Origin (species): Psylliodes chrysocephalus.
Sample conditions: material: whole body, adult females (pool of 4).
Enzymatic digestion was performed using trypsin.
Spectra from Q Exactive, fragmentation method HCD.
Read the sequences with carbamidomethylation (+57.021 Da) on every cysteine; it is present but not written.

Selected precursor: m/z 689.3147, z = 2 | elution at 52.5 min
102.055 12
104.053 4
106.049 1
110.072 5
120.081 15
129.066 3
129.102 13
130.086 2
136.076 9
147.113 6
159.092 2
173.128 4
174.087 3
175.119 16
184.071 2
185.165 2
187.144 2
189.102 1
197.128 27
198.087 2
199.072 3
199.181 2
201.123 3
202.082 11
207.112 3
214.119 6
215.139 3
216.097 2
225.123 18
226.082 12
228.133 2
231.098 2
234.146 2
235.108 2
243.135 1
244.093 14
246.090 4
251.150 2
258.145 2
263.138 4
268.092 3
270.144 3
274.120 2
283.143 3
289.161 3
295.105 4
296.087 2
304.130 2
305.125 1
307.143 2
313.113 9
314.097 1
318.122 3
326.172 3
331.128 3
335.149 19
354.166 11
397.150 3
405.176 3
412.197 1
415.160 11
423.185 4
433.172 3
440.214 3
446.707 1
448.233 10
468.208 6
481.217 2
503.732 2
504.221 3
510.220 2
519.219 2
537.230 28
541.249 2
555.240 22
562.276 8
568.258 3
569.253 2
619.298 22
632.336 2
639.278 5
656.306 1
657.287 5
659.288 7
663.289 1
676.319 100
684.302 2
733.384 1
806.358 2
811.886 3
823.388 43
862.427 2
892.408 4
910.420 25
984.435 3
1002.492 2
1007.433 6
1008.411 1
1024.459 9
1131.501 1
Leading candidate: [Gln->pyro-Glu]-QIENSFGGNICR - possible, 50% or [Gln->pyro-Glu]-QIENSFGGNLCR - possible, 50%
Mass alone cannot separate the I and L versions.
Peak labels for the first candidate: 102.06: imm E; 120.08: imm F; 174.09: internal-NS-28; 175.12: y1; 184.07: internal-NS-18; 197.13: a2; 202.08: internal-NS; 207.11: b2-18; 215.14: internal-IE-28; 216.10: internal-EN-28; 225.12: b2; 226.08: internal-EN-18; 228.13: internal-NI; 235.11: internal-SF; 243.14: internal-IE; 244.09: internal-EN; 274.12: internal-IC; 318.12: y2-17; 326.17: a3; 335.15: y2; 354.17: b3; 412.20: y7^2+; 440.21: a4; 446.71: y8-18^2+; 448.23: y3; 468.21: b4; 503.73: y9-18^2+; 504.22: y9-17^2+; 537.23: b5-18; 555.24: b5; 562.28: y4; 619.30: y5; 659.29: y6-17; 676.32: y6; 684.30: b6-18; 806.36: y7-17; 823.39: y7; 892.41: y8-18; 910.42: y8; 1007.43: y9-17; 1024.46: y9